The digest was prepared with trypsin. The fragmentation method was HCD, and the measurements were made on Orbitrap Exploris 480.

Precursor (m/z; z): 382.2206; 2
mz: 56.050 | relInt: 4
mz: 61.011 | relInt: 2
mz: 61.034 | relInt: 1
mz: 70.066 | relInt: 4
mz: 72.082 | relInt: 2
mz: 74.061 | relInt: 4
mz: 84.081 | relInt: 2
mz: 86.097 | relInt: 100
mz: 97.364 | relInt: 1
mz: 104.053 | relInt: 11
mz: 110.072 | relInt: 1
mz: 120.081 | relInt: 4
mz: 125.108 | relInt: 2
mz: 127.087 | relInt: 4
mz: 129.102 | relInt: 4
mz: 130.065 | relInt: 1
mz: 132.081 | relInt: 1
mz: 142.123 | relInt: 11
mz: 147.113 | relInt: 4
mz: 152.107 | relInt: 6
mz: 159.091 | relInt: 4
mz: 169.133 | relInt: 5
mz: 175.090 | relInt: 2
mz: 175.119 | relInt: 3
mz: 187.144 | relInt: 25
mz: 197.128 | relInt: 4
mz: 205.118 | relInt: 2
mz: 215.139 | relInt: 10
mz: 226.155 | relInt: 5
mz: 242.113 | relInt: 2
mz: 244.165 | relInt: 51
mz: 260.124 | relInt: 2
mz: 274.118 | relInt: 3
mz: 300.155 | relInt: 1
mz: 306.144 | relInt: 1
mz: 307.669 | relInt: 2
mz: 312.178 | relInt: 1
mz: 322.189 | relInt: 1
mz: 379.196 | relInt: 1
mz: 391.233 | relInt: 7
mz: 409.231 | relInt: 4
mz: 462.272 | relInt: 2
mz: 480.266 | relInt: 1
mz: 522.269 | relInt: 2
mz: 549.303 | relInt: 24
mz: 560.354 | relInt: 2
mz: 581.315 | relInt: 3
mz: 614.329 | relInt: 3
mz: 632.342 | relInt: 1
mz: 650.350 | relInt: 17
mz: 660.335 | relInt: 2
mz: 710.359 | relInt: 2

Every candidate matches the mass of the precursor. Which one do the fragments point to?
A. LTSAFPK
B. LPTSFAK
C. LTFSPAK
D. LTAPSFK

A - LTSAFPK. Totals of matched b and y ions: 7 for A, 2 for B, 4 for C and 4 for D.

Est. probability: 99%
Peak identities: 147.113 y_1; 244.165 y_2; 391.233 y_3; 462.272 y_4; 549.303 y_5; 650.350 y_6; 215.139 b_2; 129.102 y_1-H2O; 226.155 y_2-H2O; 632.342 y_6-H2O; 197.128 b_2-H2O; 187.144 a_2; 242.113 internal TSA-H2O; 260.124 internal TSA; 306.144 internal SAF; 70.066 imm. P; 74.061 imm. T; 84.081 imm. K-NH3; 86.097 imm. L/I; 120.081 imm. F